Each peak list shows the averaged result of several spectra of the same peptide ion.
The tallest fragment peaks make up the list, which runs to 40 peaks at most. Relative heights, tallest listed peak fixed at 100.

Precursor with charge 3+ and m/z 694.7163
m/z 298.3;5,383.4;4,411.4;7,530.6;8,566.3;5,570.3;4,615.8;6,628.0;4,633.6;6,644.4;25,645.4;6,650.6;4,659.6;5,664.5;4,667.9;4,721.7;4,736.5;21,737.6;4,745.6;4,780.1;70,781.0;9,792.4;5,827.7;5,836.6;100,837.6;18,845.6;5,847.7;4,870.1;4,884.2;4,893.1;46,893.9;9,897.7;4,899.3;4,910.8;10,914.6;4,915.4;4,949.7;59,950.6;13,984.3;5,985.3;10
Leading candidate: IALILSAIGVAFSHGANDGQK
Confidence: 0.99
Matched intensity: 68%
Cleavages seen: 9 of 20
Protein: Low-affinity inorganic phosphate transporter PitA (pitA, P0AFJ7)
Location: 212-232
Organism: Escherichia coli
Peak identities: 298.3 is b3; 411.4 is b4; 566.3 is y11(2+); 615.8 is y12(2+); 644.4 is y13(2+); 664.5 is b7-18; 736.5 is y15(2+); 780.1 is y16(2+); 836.6 is y17(2+); 893.1 is y18(2+); 949.7 is y19(2+); 985.3 is y20(2+)

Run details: The sample was taken from Escherichia coli. Fragment ions were generated by CID. Fragment tolerance: 0.5 m/z.